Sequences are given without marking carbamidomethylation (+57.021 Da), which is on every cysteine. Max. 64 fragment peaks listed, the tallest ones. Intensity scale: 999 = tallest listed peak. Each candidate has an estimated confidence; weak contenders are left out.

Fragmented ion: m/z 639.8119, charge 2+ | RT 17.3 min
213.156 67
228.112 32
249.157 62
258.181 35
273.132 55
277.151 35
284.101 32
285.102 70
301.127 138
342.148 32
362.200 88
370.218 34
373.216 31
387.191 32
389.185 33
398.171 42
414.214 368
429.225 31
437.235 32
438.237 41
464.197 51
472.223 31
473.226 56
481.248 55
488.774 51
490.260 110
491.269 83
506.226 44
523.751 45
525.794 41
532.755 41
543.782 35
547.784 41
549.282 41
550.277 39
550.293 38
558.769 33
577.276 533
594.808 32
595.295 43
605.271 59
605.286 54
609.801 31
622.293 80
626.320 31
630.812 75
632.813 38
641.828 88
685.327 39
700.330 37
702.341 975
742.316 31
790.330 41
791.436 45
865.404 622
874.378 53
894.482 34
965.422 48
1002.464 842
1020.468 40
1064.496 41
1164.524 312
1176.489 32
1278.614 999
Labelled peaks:
* 362.200 = y4
* 490.260 = y5
* 605.286 = y6
* 702.341 = y7
* 865.404 = y8
* 1002.464 = y9
* 277.151 = b2
* 414.214 = b3
* 577.276 = b4
* 249.157 = a2
* 549.282 = a4
* 630.812 = p-18^2
* 1278.614 = p
* 273.132 = internal YH-28
* 301.127 = internal YH
Likeliest peptide: IYHYPDQTGGK (prob. 99%)
Elemental formula: C58H83N15O18 | Monoisotopic mass: 1277.6041 Da | Explained intensity: 68% | Backbone bonds with an ion: 6 of 10 | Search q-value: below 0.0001 | Protein's organism: Caulobacter vibrioides | Order not shown by the fragments: I1-Y2, T8-K11

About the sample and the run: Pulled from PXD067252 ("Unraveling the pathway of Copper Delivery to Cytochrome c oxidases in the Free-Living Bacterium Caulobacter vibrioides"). The sample originates from Caulobacter vibrioides NA1000. Sample conditions: strain: NA1000; material: whole cells. Proteolytic enzyme: trypsin. For these measurements the instrument was timsTOF Pro.